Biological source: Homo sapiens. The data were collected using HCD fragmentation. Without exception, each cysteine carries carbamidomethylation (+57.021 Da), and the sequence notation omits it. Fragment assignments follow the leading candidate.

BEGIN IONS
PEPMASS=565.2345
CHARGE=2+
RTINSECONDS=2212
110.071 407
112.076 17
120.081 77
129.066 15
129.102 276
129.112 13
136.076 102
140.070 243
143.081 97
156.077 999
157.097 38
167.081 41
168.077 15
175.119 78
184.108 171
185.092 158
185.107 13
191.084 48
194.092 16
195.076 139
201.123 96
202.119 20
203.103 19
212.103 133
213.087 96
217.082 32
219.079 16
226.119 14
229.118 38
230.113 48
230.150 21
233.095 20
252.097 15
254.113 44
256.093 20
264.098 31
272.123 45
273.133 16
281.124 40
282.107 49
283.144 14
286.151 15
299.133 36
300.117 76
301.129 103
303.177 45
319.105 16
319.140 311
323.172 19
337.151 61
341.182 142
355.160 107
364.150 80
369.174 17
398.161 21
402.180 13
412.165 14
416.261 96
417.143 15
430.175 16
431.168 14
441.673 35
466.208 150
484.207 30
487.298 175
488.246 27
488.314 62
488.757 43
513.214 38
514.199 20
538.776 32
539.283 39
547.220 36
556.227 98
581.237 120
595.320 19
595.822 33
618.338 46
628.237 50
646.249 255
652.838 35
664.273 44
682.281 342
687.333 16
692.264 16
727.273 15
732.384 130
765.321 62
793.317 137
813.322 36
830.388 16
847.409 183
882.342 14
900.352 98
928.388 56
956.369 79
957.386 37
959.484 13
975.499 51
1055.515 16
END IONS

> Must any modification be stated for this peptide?
Nope.

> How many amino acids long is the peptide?
The peptide has 9 residues.

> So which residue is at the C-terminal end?
Histidine (H).

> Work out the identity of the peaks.
156.077 = y1, 110.071 = H immonium, 682.281 = y5, 319.140 = y2, 646.249 = b6-H2O, 466.208 = y3, 793.317 = b7-H2O, 212.103 = b2-H2O, 581.237 = y4, 301.129 = y2-H2O, 136.076 = Y immonium, 556.227 = parent-H2O(2+), 900.352 = y7, 213.087 = b2-NH3, 364.150 = internal-TDF, 120.081 = F immonium, 300.117 = b3-NH3, 191.084 = internal-SM-CO, 230.113 = b2, 813.322 = y6, 299.133 = b3-H2O, 441.673 = y7-H2O(2+), 217.082 = internal-TD, 398.161 = y6-H2O(2+), 202.119 = a2, 233.095 = internal-MT, 219.079 = internal-SM, 430.175 = b4-H2O, 882.342 = y7-H2O

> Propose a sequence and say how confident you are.
QTSMTDFYH
Assignment confidence: near certain, 99%
Not ruled out: nothing close

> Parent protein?
Cyclin-dependent kinase inhibitor 1 (CDKN1A, P38936), residues 144 to 152.

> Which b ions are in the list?
b2.